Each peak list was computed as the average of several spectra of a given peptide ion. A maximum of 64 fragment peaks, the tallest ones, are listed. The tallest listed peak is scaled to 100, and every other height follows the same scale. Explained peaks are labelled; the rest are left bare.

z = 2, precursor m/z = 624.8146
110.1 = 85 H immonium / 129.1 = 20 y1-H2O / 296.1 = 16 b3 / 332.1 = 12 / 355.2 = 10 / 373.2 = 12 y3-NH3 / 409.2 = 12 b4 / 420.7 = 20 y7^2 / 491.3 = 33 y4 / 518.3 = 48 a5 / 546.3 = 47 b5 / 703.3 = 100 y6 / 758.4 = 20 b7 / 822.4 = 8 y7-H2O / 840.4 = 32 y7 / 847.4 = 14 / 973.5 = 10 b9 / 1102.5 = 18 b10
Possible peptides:
#1 Q(pyro)AILHPDTNEK (confidence 0.99)
Chemical formula: C54H85N15O19 | Explained intensity: 93% | Source protein: Sideroflexin-5 (Sfxn5, Q8CFD0) | Residues: 94-104 | Order not shown by the fragments: Q1-I3, P6-D7, T8-N9

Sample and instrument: Sample organism: Rattus norvegicus. Fragmentation type: CID. Expect fragment mass errors of up to 0.5 m/z.